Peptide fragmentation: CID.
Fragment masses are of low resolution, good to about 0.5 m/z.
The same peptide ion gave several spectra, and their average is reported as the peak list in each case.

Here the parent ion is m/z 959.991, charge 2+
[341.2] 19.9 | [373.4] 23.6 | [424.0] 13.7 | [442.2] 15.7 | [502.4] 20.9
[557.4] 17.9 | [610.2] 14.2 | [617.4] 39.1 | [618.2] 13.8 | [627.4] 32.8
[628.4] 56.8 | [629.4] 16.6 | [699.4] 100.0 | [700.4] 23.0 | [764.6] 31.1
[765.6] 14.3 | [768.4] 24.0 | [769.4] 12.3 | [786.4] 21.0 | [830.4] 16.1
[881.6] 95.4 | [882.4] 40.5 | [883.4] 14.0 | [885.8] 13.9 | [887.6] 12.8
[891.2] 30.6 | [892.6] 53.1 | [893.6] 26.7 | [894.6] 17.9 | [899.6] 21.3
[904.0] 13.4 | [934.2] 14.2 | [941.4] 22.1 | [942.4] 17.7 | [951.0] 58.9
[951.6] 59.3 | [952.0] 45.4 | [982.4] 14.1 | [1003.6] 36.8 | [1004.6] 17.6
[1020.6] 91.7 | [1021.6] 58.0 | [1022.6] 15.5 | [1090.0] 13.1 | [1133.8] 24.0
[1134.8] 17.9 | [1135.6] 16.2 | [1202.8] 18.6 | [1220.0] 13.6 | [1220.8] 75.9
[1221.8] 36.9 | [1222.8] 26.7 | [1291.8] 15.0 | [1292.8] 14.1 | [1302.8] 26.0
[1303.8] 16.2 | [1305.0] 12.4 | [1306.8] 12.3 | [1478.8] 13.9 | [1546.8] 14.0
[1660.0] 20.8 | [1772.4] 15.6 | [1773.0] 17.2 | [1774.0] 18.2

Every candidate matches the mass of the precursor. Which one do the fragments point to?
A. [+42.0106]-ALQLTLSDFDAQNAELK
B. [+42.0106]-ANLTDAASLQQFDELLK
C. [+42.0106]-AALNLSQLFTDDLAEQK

Answer: B, [+42.0106]-ANLTDAASLQQFDELLK.

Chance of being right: 99%
Interpreted peaks: 341.2 b3, 373.4 y3, 442.2 b4, 502.4 y4, 557.4 b5, 617.4 y5, 628.4 b6, 629.4 b6 isotope, 699.4 b7, 700.4 b7 isotope, 764.6 y6, 765.6 y6 isotope, 768.4 b8-H2O, 786.4 b8, 881.6 b9-H2O, 882.4 b9-H2O isotope, 892.6 y7, 893.6 y7 isotope, 899.6 b9, 951.0 precursor-H2O++, 1003.6 y8-NH3, 1004.6 y8-NH3 isotope, 1020.6 y8, 1021.6 y8 isotope, 1133.8 y9, 1134.8 y9 isotope, 1202.8 y10-H2O, 1220.8 y10, 1221.8 y10 isotope, 1291.8 y11, 1292.8 y11 isotope, 1302.8 b12, 1303.8 b12 isotope, 1546.8 b14, 1660.0 b15, 1773.0 b16, 1774.0 b16 isotope